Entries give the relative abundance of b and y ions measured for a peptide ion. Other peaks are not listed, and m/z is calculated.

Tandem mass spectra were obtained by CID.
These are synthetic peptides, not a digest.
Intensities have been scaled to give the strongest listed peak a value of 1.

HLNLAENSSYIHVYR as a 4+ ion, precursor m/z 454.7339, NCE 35
- 175.119, 0.026 (y1)
- 183.100, 0.023 (b3^2+)
- 192.108, 0.002 (y4^3+)
- 219.129, 0.013 (y3^2+)
- 239.642, 0.025 (b4^2+)
- 251.150, 0.021 (b2)
- 275.161, 0.778 (b5^2+)
- 284.157, 0.026 (y6^3+)
- 287.658, 0.016 (y4^2+)
- 313.168, 0.017 (y7^3+)
- 338.182, 0.025 (y2)
- 339.682, 0.186 (b6^2+)
- 342.179, 0.068 (y8^3+)
- 344.200, 0.039 (y5^2+)
- 365.193, 0.072 (b3)
- 380.193, 0.175 (y9^3+)
- 396.704, 0.055 (b7^2+)
- 423.207, 0.256 (y10^3+)
- 425.732, 0.077 (y6^2+)
- 437.251, 0.366 (y3)
- 440.220, 0.290 (b8^2+)
- 460.562, 0.028 (b12^3+)
- 469.248, 0.282 (y7^2+)
- 478.277, 0.646 (b4)
- 484.581, 0.014 (y12^3+)
- 512.764, 0.269 (y8^2+)
- 549.314, 0.286 (b5)
- 565.267, 0.029 (b10^2+)
- 569.786, 0.777 (y9^2+)
- 574.310, 0.101 (y4)
- 634.307, 1.000 (y10^2+)
- 669.826, 0.037 (y11^2+)
- 678.357, 0.088 (b6)
- 687.394, 0.008 (y5)
- 690.339, 0.011 (b12^2+)
- 726.367, 0.002 (y12^2+)
- 739.873, 0.009 (b13^2+)
- 792.400, 0.018 (b7)
- 821.405, 0.004 (b14^2+)
- 850.457, 0.002 (y6)
- 937.489, 0.002 (y7)
- 966.464, 0.001 (b9)
- 1129.527, 0.001 (b10)

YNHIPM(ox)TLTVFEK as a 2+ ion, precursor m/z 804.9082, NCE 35
- 276.155, 0.007 (y2)
- 278.114, 0.007 (b2)
- 415.172, 0.287 (b3)
- 419.239, 0.012 (y7^2+)
- 423.224, 0.050 (y3)
- 437.200, 0.004 (b7^2+)
- 522.292, 0.012 (y4)
- 528.257, 0.324 (b4)
- 541.284, 0.011 (y9^2+)
- 544.266, 0.027 (b9^2+)
- 593.800, 0.004 (b10^2+)
- 597.826, 0.014 (y10^2+)
- 623.340, 0.026 (y5)
- 625.309, 0.015 (b5)
- 666.355, 0.290 (y11^2+)
- 667.334, 0.067 (b11^2+)
- 723.376, 0.026 (y12^2+)
- 731.855, 0.021 (b12^2+)
- 736.424, 0.023 (y6)
- 772.345, 0.009 (b6)
- 837.472, 0.014 (y7)
- 873.392, 0.010 (b7)
- 984.507, 0.004 (y8)
- 986.476, 0.027 (b8)
- 1081.560, 1.000 (y9)
- 1087.524, 0.012 (b9)
- 1186.593, 0.027 (b10)
- 1194.644, 0.088 (y10)
- 1331.703, 0.019 (y11)
- 1333.661, 0.013 (b11)
- 1445.746, 0.008 (y12)
- 1462.703, 0.013 (b12)

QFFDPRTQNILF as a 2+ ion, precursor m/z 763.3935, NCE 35
- 276.134, 0.049 (b2)
- 279.170, 0.080 (y2)
- 392.254, 0.012 (y3)
- 423.203, 0.061 (b3)
- 446.256, 0.041 (y7^2+)
- 506.297, 0.042 (y4)
- 510.749, 0.054 (b8^2+)
- 538.230, 0.116 (b4)
- 552.296, 0.042 (y9^2+)
- 567.770, 0.007 (b9^2+)
- 624.312, 0.374 (b10^2+)
- 634.356, 0.030 (y5)
- 635.282, 0.218 (b5)
- 680.854, 0.925 (b11^2+)
- 699.364, 0.088 (y11^2+)
- 735.404, 1.000 (y6)
- 791.383, 0.026 (b6)
- 891.505, 0.248 (y7)
- 892.431, 0.083 (b7)
- 988.557, 0.335 (y8)
- 1020.490, 0.014 (b8)
- 1103.584, 0.034 (y9)
- 1134.533, 0.027 (b9)
- 1247.617, 0.029 (b10)
- 1250.653, 0.031 (y10)
- 1360.701, 0.043 (b11)
- 1397.721, 0.010 (y11)

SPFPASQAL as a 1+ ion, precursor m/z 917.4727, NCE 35
- 331.198, 0.010 (y3)
- 332.160, 0.024 (b3)
- 418.230, 0.020 (y4)
- 429.213, 0.007 (b4)
- 489.267, 0.006 (y5)
- 500.250, 0.505 (b5)
- 586.320, 1.000 (y6)
- 587.282, 0.089 (b6)
- 715.341, 0.253 (b7)
- 733.388, 0.446 (y7)
- 786.378, 0.440 (b8)
- 830.441, 0.025 (y8)

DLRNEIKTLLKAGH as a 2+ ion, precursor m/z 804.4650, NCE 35
- 229.118, 0.001 (b2)
- 284.135, 0.052 (y3)
- 370.227, 0.001 (y7^2+)
- 385.219, 0.019 (b3)
- 412.230, 0.048 (y4)
- 435.246, 0.012 (b7^2+)
- 499.262, 0.025 (b4)
- 525.314, 0.055 (y5)
- 542.311, 0.009 (b9^2+)
- 555.338, 0.016 (y10^2+)
- 598.854, 0.004 (b10^2+)
- 612.359, 0.019 (y11^2+)
- 628.305, 0.076 (b5)
- 638.398, 0.034 (y6)
- 662.901, 0.115 (b11^2+)
- 690.410, 0.038 (y12^2+)
- 698.420, 0.170 (b12^2+)
- 726.930, 0.200 (b13^2+)
- 739.446, 0.075 (y7)
- 741.389, 0.104 (b6)
- 746.952, 1.000 (y13^2+)
- 867.541, 0.041 (y8)
- 869.484, 0.097 (b7)
- 970.532, 0.023 (b8)
- 980.625, 0.049 (y9)
- 1083.616, 0.058 (b9)
- 1109.668, 0.015 (y10)
- 1196.700, 0.120 (b10)
- 1223.711, 0.017 (y11)
- 1324.795, 0.132 (b11)
- 1379.812, 0.005 (y12)
- 1395.832, 0.043 (b12)
- 1452.853, 0.059 (b13)

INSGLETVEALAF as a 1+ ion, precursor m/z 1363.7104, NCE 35
- 485.272, 0.006 (b5)
- 614.314, 0.021 (b6)
- 649.356, 0.010 (y6)
- 715.362, 0.016 (b7)
- 750.403, 0.027 (y7)
- 814.430, 0.064 (b8)
- 879.446, 0.011 (y8)
- 943.473, 0.049 (b9)
- 1014.510, 0.402 (b10)
- 1049.551, 0.032 (y10)
- 1127.594, 0.628 (b11)
- 1136.583, 0.028 (y11)
- 1198.631, 1.000 (b12)
- 1250.626, 0.008 (y12)

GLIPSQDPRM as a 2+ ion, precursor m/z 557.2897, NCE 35
- 171.113, 0.010 (b2)
- 284.197, 0.125 (b3)
- 306.159, 0.001 (y2)
- 367.169, 0.001 (y6^2+)
- 381.250, 0.004 (b4)
- 403.212, 0.180 (y3)
- 415.695, 1.000 (y7^2+)
- 468.282, 0.005 (b5)
- 472.237, 0.162 (y8^2+)
- 482.764, 0.011 (b9^2+)
- 518.239, 0.020 (y4)
- 528.779, 0.020 (y9^2+)
- 596.340, 0.013 (b6)
- 646.298, 0.009 (y5)
- 711.367, 0.069 (b7)
- 733.330, 0.010 (y6)
- 808.420, 0.001 (b8)
- 830.383, 0.644 (y7)
- 943.467, 0.006 (y8)
- 964.521, 0.003 (b9)

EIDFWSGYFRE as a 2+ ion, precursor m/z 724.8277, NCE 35
- 243.134, 0.040 (b2)
- 304.162, 0.110 (y2)
- 336.161, 0.008 (y5^2+)
- 358.161, 0.038 (b3)
- 379.677, 0.009 (y6^2+)
- 451.230, 0.462 (y3)
- 472.717, 0.009 (y7^2+)
- 505.229, 0.117 (b4)
- 546.251, 0.029 (y8^2+)
- 603.764, 0.024 (y9^2+)
- 614.293, 0.153 (y4)
- 651.301, 0.452 (b10^2+)
- 660.306, 0.053 (y10^2+)
- 671.315, 0.465 (y5)
- 691.309, 0.236 (b5)
- 758.347, 1.000 (y6)
- 778.341, 0.078 (b6)
- 835.362, 0.021 (b7)
- 944.426, 0.528 (y7)
- 998.425, 0.080 (b8)
- 1091.495, 0.148 (y8)
- 1145.494, 0.084 (b9)
- 1206.521, 0.235 (y9)
- 1301.595, 0.028 (b10)

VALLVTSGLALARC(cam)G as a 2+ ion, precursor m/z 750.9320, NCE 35
- 236.070, 0.186 (y2)
- 284.197, 0.072 (b3)
- 392.171, 0.694 (y3)
- 397.281, 0.157 (b4)
- 409.221, 0.028 (y8^2+)
- 463.208, 0.790 (y4)
- 496.349, 0.176 (b5)
- 503.261, 0.016 (y10^2+)
- 576.292, 0.674 (y5)
- 597.397, 0.093 (b6)
- 609.337, 0.057 (y12^2+)
- 633.401, 0.379 (b13^2+)
- 647.329, 0.549 (y6)
- 665.879, 0.101 (y13^2+)
- 684.429, 0.163 (b7)
- 701.398, 0.086 (y14^2+)
- 713.416, 0.563 (b14^2+)
- 741.451, 0.288 (b8)
- 760.413, 0.136 (y7)
- 817.435, 0.339 (y8)
- 854.535, 0.308 (b9)
- 904.467, 0.223 (y9)
- 925.572, 0.470 (b10)
- 1005.515, 0.427 (y10)
- 1038.656, 0.529 (b11)
- 1104.583, 0.239 (y11)
- 1109.693, 0.716 (b12)
- 1217.667, 0.053 (y12)
- 1265.794, 1.000 (b13)
- 1330.751, 0.009 (y13)
- 1401.788, 0.003 (y14)

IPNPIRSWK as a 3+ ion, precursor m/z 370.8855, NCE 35
- 147.113, 0.003 (y1)
- 167.100, 0.001 (y2^2+)
- 211.144, 0.011 (b2)
- 288.666, 0.003 (y4^2+)
- 325.187, 0.004 (b3)
- 333.192, 0.165 (y2)
- 345.208, 0.001 (y5^2+)
- 346.216, 0.002 (b6^2+)
- 389.732, 0.001 (b7^2+)
- 393.735, 0.016 (y6^2+)
- 420.224, 0.002 (y3)
- 422.240, 0.001 (b4)
- 450.756, 0.114 (y7^2+)
- 482.772, 0.002 (b8^2+)
- 499.283, 1.000 (y8^2+)
- 535.324, 0.001 (b5)
- 576.325, 0.001 (y4)
- 689.409, 0.001 (y5)
- 786.462, 0.008 (y6)
- 900.505, 0.001 (y7)

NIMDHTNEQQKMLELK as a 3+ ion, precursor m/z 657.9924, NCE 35
- 195.123, 0.001 (y3^2+)
- 228.134, 0.033 (b2)
- 260.197, 0.112 (y2)
- 306.134, 0.004 (b5^2+)
- 317.186, 0.005 (y5^2+)
- 359.175, 0.018 (b3)
- 381.233, 0.004 (y6^2+)
- 389.239, 0.013 (y3)
- 413.679, 0.008 (b7^2+)
- 445.262, 0.009 (y7^2+)
- 474.202, 0.013 (b4)
- 478.201, 0.006 (b8^2+)
- 502.324, 0.047 (y4)
- 509.292, 0.024 (y8^2+)
- 542.230, 0.013 (b9^2+)
- 606.259, 0.018 (b10^2+)
- 611.261, 0.030 (b5)
- 630.834, 0.065 (y10^2+)
- 633.364, 0.048 (y5)
- 670.307, 0.004 (b11^2+)
- 681.358, 0.029 (y11^2+)
- 712.308, 0.013 (b6)
- 735.827, 0.021 (b12^2+)
- 749.888, 0.179 (y12^2+)
- 761.459, 0.031 (y6)
- 792.369, 0.025 (b13^2+)
- 807.401, 0.206 (y13^2+)
- 826.351, 0.017 (b7)
- 856.890, 0.298 (b14^2+)
- 872.921, 1.000 (y14^2+)
- 889.518, 0.018 (y7)
- 913.432, 0.048 (b15^2+)
- 929.464, 0.018 (y15^2+)
- 955.394, 0.039 (b8)
- 1017.576, 0.008 (y8)
- 1083.452, 0.025 (b9)
- 1146.619, 0.005 (y9)
- 1211.511, 0.046 (b10)
- 1260.662, 0.005 (y10)
- 1339.606, 0.001 (b11)
- 1361.709, 0.003 (y11)
- 1583.730, 0.001 (b13)
- 1613.795, 0.001 (y13)